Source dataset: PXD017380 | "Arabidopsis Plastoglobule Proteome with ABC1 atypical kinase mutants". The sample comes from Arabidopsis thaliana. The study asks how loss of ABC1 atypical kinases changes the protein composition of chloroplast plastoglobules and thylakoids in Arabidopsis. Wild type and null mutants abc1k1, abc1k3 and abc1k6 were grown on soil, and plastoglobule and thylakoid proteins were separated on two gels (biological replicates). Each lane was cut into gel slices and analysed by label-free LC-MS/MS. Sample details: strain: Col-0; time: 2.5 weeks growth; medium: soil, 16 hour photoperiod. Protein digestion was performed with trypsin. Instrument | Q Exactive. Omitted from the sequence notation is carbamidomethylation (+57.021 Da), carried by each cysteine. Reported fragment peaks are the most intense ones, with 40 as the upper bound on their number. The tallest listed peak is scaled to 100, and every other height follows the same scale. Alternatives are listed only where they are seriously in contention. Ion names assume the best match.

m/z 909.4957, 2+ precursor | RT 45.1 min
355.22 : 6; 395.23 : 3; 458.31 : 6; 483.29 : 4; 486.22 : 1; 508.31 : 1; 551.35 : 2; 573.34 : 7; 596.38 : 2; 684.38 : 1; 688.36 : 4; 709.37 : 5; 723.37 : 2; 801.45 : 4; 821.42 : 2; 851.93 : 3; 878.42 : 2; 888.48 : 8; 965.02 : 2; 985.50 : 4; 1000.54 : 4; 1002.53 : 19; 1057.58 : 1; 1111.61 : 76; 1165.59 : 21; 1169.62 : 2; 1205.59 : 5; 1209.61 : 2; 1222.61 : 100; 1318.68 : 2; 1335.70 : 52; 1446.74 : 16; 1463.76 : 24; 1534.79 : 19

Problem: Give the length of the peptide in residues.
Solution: It contains 17 residues.

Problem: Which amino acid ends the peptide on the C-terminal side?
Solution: R, that is, arginine.

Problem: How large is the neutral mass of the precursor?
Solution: The calculation (m/z − 1.00728) × 2 returns 1816.977 Da.

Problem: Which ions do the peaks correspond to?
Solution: 458.31 y(4); 573.34 y(5) +D; 688.36 y(6) +D; 801.45 y(7) +L; 888.48 y(8) +S; 1002.53 y(9) +N; 1165.59 y(10) +Y; 1222.61 y(11) +G; 1335.70 y(12) +L; 1463.76 y(13) +Q; 1534.79 y(14) +A; 483.29 b(5); 596.38 b(6) +L; 985.50 y(9)-NH3; 1205.59 y(11)-NH3; 1318.68 y(12)-NH3; 1446.74 y(13)-NH3; 723.37 y(13)-H2O 2+

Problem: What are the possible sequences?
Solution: GILAQLGYNSLDDIIGR
Confidence: 99%

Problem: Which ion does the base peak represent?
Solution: The peak at m/z 1222.61 comes from y(11), that is, the last 11 residues (GYNSLDDIIGR), charge 1+.

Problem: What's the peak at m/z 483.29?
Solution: m/z 483.29: b(5), the first 5 residues (GILAQ), charge 1+.

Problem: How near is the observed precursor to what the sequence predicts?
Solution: Calculated m/z: 909.4914; error: +4.7 ppm.

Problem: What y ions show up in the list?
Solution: y4, y5, y6, y7, y8, y9, y10, y11, y12, y13 and y14.